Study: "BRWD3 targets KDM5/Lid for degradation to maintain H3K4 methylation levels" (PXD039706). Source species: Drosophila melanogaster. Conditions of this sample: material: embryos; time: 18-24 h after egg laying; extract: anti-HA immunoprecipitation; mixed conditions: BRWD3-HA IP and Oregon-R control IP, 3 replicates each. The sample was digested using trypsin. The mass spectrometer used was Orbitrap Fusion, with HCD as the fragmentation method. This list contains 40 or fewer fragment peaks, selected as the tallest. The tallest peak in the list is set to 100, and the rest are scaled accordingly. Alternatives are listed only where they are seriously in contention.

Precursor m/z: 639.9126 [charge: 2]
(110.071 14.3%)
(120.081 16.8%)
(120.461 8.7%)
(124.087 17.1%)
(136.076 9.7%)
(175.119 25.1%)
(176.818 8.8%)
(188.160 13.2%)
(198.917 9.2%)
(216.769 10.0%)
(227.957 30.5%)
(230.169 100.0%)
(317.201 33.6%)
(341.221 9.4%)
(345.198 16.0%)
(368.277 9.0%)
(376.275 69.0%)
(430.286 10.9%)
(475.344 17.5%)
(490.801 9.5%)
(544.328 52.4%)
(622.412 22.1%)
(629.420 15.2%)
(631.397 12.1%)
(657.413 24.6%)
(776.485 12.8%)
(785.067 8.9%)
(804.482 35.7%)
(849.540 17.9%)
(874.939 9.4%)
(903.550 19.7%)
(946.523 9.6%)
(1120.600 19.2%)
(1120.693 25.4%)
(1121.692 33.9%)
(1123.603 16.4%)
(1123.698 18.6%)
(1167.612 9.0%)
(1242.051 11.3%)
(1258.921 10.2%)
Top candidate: (tmt)-SLNIFVK(tmt) (99%)
PTMs: a TMT 6/10/11-plex tag on the N-terminus and a TMT 6/10/11-plex tag on K7; Formula: C55[13C]8H105N11[15N]2O14; Calculated mass: 1277.8113 Da; Mass error: -0.5 ppm; Share of listed intensity explained: 56%; Cleavages seen: 6 of 6; From protein: Protein gustavus (gus, A1Z6E0); Protein positions: 64-70
Matched peaks: 376.275: y1, 475.344: y2, 622.412: y3, 849.540: y5, 317.201: b1, 430.286: b2, 544.328: b3, 657.413: b4, 804.482: b5, 903.550: b6, 629.420: a4, 776.485: a5, 631.397: parent-NH3++, 120.081: F immonium, 230.169: intact tag